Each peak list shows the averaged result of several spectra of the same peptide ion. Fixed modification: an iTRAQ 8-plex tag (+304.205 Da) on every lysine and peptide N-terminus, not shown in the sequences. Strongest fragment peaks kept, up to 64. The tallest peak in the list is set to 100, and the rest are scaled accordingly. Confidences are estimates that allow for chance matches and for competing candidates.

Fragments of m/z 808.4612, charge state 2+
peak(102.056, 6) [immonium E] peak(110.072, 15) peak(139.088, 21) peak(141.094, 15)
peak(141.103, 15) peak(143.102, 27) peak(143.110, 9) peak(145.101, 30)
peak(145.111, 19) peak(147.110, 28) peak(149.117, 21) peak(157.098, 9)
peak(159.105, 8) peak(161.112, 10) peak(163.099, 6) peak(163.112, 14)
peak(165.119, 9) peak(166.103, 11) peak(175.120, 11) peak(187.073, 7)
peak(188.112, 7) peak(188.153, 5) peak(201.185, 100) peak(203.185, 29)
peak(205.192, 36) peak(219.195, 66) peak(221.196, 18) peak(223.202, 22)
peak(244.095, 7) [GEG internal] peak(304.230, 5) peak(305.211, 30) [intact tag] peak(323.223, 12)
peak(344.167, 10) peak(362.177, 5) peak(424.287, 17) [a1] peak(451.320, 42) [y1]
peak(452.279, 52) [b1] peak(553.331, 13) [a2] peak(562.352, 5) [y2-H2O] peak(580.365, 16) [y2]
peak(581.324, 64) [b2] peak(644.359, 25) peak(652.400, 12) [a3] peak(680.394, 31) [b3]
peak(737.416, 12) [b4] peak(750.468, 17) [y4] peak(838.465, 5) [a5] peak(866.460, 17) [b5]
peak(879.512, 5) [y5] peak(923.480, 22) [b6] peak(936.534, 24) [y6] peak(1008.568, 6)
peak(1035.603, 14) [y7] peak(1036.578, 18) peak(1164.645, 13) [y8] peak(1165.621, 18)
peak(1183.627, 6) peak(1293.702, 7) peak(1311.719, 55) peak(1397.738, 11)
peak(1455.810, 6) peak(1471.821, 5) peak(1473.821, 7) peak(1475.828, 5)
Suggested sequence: FEVGEGIEK
Confidence: almost certain, 99%
Modified residues: only the fixed ones
Formula: C59[13C]14H118N16[15N]2O22
Calculated monoisotopic mass: 1614.9078 Da
Intensity explained: 36%
Bond coverage: 8 of 8
From protein: Elongation factor Ts (tsf, P0A6P1)
Species: Escherichia coli
Order not fixed by the main ion series: none

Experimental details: The biological material was derived from Escherichia coli. Acquired with HCD fragmentation.